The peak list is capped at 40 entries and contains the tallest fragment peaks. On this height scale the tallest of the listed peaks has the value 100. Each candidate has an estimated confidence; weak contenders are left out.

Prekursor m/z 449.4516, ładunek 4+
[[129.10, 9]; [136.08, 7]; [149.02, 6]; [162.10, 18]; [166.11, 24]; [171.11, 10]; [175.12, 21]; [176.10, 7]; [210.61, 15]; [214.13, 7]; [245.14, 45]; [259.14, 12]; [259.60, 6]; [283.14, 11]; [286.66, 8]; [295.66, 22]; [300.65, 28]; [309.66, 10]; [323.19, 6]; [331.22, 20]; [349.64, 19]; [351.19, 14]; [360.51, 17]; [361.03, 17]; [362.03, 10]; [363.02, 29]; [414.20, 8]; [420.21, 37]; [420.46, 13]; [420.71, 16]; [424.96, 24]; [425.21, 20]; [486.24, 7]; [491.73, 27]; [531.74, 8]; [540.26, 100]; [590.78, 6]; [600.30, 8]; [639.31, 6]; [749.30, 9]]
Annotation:
ion	m/z
y1 +R	175.12
y2 +R	331.22
y2^2	166.11
y8^2	491.73
y9^2 +P	540.26
y9^3	360.51
y10^2 +T	590.78
y11^2 +P	639.31
b2 +RG	214.13
b3 +H	351.19
b3^2	176.10
b4^2 +S[Phospho]	259.60
y4-NH3	486.24
y9-NH3^2	531.74
b4-H3PO4	420.21
b4-H3PO4^2	210.61
b5-H3PO4^2	259.14
b6-H3PO4^2	309.66
b6-H2O^2	349.64
a3	323.19
prec-H3PO4^4	424.96
internal PGQ	283.14
immonium Y	136.08
prec-H3PO4^4 13C	425.21
Best hit: RGHS[Phospho]PTPGQYMGDRR
Confidence: 99%
Alternative assignments: nothing close
Mods: phosphorylation on S4 | Elemental formula: C70H112N27O25PS | Calculated monoisotopic mass: 1793.7781 Da | Matched intensity: 63% | Backbone bonds with an ion: 8 of 14 | Residues whose order the peaks leave open: R1-G2, G8-D13

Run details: Sample species: Caenorhabditis elegans. The sample: material: whole animals, neuronal proteins labelled by TurboID; genotype: pan-neuronal pkc-1(A160E) gain of function; pan-neuronal TurboID; time: young adult; extract: streptavidin-enriched proteins, phosphopeptides. Proteins were proteolysed with trypsin. The mass spectrometer used was Q Exactive HF, with HCD as the fragmentation method.